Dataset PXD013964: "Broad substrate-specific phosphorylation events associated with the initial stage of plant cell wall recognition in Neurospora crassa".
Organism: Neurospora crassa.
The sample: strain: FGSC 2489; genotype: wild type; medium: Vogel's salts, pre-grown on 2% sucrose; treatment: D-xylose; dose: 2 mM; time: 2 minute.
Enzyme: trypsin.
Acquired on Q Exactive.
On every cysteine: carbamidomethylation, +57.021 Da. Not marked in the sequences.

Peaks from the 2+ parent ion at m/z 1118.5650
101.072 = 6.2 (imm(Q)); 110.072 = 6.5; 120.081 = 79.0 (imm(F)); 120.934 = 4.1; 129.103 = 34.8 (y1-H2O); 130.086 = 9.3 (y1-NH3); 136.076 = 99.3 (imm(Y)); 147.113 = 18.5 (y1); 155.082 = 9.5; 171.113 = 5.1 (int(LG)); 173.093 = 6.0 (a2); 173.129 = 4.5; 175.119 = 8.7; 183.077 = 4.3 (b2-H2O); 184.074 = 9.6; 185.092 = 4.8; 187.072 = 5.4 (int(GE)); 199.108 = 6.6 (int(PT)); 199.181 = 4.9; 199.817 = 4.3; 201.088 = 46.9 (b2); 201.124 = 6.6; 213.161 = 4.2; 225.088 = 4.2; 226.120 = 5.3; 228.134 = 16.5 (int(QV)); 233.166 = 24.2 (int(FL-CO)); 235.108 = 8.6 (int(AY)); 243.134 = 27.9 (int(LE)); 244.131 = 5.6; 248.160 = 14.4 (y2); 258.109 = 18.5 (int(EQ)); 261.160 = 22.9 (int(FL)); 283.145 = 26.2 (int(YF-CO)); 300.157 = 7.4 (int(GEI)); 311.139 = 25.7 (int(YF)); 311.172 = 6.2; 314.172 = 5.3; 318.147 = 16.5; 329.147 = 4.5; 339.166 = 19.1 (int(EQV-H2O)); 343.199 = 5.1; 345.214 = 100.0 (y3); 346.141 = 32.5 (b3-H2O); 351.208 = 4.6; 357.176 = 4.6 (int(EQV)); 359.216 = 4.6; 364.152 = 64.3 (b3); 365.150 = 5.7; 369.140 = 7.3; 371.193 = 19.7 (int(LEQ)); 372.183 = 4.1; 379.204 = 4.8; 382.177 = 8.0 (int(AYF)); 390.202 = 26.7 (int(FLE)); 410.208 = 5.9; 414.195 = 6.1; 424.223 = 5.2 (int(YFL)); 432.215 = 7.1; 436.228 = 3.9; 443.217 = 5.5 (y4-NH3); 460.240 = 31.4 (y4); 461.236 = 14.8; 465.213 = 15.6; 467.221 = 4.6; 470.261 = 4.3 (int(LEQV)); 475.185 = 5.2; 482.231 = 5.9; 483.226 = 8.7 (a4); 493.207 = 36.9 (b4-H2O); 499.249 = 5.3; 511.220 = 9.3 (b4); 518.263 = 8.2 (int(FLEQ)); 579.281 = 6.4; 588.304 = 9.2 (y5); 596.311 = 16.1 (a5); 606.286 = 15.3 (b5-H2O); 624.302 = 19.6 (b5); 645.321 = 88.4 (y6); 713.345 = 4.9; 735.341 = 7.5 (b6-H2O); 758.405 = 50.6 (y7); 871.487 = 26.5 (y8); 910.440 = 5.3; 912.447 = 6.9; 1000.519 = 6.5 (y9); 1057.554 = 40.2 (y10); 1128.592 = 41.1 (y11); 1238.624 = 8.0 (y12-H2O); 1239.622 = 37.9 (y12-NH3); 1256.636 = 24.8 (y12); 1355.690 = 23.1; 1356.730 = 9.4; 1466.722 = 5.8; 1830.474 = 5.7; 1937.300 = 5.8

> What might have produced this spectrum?
  EAYFLEQVQAGEILGQDPTK (0.99)

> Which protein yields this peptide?
Mitochondrial import receptor subunit tom20 (tom20, P35848), residues 87 to 106.

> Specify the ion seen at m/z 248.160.
m/z 248.160, ion y2, the last 2 residues (TK), charge 1+.

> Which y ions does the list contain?
y1, y2, y3, y4, y5, y6, y7, y8, y9, y10, y11 and y12.